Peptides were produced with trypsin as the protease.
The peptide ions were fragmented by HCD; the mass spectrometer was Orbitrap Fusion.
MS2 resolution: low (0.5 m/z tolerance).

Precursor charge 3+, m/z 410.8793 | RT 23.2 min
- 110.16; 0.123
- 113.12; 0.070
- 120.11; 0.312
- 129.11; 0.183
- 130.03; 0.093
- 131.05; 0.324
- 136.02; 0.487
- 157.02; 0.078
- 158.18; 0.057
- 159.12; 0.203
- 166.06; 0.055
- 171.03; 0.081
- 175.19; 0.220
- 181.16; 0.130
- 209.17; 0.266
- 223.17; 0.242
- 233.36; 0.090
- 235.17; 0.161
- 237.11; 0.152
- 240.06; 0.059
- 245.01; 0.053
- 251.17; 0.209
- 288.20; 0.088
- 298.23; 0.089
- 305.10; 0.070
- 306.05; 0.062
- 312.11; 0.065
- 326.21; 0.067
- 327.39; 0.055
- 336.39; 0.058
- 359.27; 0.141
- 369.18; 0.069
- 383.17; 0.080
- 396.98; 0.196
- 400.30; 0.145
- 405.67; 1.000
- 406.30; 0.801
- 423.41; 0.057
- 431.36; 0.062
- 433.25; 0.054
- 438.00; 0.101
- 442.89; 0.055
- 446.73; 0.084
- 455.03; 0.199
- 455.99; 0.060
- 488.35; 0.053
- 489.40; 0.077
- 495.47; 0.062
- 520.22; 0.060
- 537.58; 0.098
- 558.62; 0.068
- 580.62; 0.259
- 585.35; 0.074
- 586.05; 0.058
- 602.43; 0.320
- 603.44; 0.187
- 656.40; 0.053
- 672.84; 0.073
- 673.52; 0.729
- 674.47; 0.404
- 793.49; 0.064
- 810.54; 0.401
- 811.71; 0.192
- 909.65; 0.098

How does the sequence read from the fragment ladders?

The 3+ precursor at m/z 410.8793 corresponds to a neutral mass of 1229.616 Da.

The y series is read from the C-terminus and starts from water plus a proton (19.018):
y1 175.19: +156.17 = R
y2 288.20: +113.01 = L/I
y3 359.27: +71.07 = A
y4 488.35: +129.08 = E
y5 602.43: +114.08 = N
y6 673.52: +71.09 = A
y7 810.54: +137.02 = H
y8 909.65: +99.11 = V
Subtract the last y ion from the whole peptide (MH+): 320.97 = an unresolved gap

These singly charged ions give only part of the sequence: {320.97}VHANEALR. I and L are not distinguished.

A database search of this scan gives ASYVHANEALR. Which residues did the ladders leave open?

ASY accounts for the 320.97 gap (calc. 321.132).
Peptide mass: 1229.615 Da (calculated).

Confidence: 99%
Peak labels: 110.16 = imm. H | 131.05 = a2+ | 136.02 = imm. Y | 159.12 = b2+ | 175.19 = y1+ | 288.20 = y2+ | 359.27 = y3+ | 396.98 = y7-H2O++ | 488.35 = y4+ | 580.62 = y10++ | 585.35 = y5-NH3+ | 602.43 = y5+ | 656.40 = y6-NH3+ | 673.52 = y6+ | 674.47 = y6+ 13C | 793.49 = y7-NH3+ | 810.54 = y7+ | 811.71 = y7+ 13C | 909.65 = y8+